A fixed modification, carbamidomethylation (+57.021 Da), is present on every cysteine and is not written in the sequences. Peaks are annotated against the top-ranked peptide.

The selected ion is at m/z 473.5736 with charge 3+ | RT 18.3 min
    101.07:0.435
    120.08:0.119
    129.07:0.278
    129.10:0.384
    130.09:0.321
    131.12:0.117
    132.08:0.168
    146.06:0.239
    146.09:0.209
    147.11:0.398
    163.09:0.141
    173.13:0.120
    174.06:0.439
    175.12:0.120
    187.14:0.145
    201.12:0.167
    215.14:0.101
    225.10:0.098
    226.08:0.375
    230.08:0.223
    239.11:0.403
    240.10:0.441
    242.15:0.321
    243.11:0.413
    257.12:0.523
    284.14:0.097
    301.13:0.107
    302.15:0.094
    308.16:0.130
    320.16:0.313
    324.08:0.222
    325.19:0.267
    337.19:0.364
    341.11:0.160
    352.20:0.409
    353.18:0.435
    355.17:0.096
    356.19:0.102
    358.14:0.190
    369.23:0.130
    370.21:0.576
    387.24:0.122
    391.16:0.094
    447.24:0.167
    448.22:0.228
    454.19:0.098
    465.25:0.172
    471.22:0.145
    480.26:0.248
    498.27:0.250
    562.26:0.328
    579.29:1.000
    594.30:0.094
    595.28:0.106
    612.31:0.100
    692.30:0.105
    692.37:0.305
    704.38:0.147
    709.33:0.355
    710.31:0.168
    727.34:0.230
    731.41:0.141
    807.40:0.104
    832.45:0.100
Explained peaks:
a1 101.07
y1-H2O 129.10
y1-NH3 130.09
y1 147.11
int ND 230.08
b2-H2O 239.11
b2-NH3 240.10
int QI 242.15
int QN 243.11
b2 257.12
y2-NH3 320.16
y2 337.19
b3-H2O 352.20
b3-NH3 353.18
int IQN 356.19
int QND 358.14
b3 370.21
y3-H2O 447.24
y3-NH3 448.22
y3 465.25
int IQND 471.22
b4-H2O 480.26
b4 498.27
y4-NH3 562.26
y4 579.29
b5-H2O 594.30
b5-NH3 595.28
b5 612.31
y5 692.37
b6-H2O 709.33
b6-NH3 710.31
b6 727.34
y6 807.40
Rank 1: QQIQNDLNQW(+3.99)K 90%
Modifications: oxidation to kynurenine on W10
Molecular formula: C60H95N19O21
Monoisotopic mass: 1417.6950 Da
Precursor mass error: +2.8 ppm
Share of listed intensity explained: 67%
Cleavages seen: 9 of 10
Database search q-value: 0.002
Source protein: Desmoplakin (DSP, P15924)
Protein positions: 1858-1868
Organism: Homo sapiens
Residues whose order the peaks leave open: none

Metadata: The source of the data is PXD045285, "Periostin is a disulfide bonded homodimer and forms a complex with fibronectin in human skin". Taxonomy: Homo sapiens. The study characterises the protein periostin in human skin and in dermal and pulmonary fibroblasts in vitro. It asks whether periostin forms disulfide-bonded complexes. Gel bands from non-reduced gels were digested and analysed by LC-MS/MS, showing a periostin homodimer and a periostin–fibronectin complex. Sample conditions: material: skin; fraction: upper gel band. Digestion enzyme: trypsin. Note that the data were acquired on Orbitrap Eclipse with HCD fragmentation.